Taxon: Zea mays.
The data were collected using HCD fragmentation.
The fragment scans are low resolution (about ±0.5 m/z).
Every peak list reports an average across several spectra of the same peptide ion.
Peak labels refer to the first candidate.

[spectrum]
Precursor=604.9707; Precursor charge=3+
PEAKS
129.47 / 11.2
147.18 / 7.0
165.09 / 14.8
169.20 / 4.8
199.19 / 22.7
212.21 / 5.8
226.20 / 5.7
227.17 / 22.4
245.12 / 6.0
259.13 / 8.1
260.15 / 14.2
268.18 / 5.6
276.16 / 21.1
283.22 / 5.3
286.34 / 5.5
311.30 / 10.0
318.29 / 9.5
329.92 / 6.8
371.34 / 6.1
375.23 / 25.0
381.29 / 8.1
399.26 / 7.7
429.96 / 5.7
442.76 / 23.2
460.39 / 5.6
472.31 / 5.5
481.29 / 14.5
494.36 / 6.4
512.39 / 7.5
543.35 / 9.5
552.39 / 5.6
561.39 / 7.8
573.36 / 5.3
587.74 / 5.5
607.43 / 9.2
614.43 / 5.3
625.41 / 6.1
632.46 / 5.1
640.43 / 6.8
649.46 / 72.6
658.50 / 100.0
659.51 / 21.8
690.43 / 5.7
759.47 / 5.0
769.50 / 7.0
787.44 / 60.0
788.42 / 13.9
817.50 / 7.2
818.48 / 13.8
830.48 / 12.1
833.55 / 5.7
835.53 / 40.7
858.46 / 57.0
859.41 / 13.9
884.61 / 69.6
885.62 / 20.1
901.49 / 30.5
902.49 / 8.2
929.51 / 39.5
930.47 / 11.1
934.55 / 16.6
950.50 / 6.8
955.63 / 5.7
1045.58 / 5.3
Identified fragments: 147.18: y1, 260.15: y2, 460.39: y4, 561.39: y5, 658.50: y6, 884.61: y8, 442.76: y8(2+), 955.63: y9, 472.31: b4, 543.35: b5, 787.44: b7, 858.46: b8, 429.96: b8(2+), 929.51: b9, 659.51: y6+i, 788.42: b7+i, 859.41: b8+i, 885.62: y8+i, 930.47: b9+i
Best match: GREEADEAAPEPTSILK (0.99)
Matched intensity: 48%